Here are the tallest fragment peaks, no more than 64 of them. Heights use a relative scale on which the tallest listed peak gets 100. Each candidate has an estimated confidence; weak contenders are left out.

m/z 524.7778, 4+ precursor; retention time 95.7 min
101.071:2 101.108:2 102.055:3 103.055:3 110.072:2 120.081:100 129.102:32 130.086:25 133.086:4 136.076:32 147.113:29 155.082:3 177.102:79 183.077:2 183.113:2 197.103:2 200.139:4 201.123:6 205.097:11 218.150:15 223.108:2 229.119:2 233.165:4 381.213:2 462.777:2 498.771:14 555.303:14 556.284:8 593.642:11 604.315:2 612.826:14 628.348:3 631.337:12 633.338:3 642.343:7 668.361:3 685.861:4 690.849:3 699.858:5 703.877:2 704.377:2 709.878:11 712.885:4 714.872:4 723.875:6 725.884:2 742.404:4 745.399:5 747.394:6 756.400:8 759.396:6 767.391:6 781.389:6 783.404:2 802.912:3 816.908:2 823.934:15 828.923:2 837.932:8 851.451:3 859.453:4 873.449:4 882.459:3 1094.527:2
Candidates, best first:
1. GFIDGRAAQRLQDISSYAK | probable, 90%
Chemical formula: C91H146N28O29; Precursor mass error: +0.5 ppm; Backbone bonds with an ion: 8 of 18; Protein match: Desmoplakin (Dsp, E9Q557); Organism: Mus musculus
Marked peaks: 147.113 = y_1+ | 218.150 = y_2+ | 381.213 = y_3+ | 668.361 = y_6+ | 725.884 = y_13++ | 555.303 = y_15+++ | 593.642 = y_16+++ | 631.337 = y_17+++ | 205.097 = b_2+ | 714.872 = b_13++ | 129.102 = y_1-H2O+ | 130.086 = y_1-NH3+ | 200.139 = y_2-H2O+ | 201.123 = y_2-NH3+ | 823.934 = y_15-NH3++ | 177.102 = a_2+ | 229.119 = internal-ID | 101.071 = Imm-Q | 101.108 = Imm-K | 120.081 = Imm-F | 136.076 = Imm-Y

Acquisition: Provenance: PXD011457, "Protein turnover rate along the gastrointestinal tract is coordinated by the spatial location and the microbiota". Organism of origin: Mus musculus. Experimental condition: fraction: SAX fraction pH 11. Proteolysis: trypsin. Fragmented using HCD.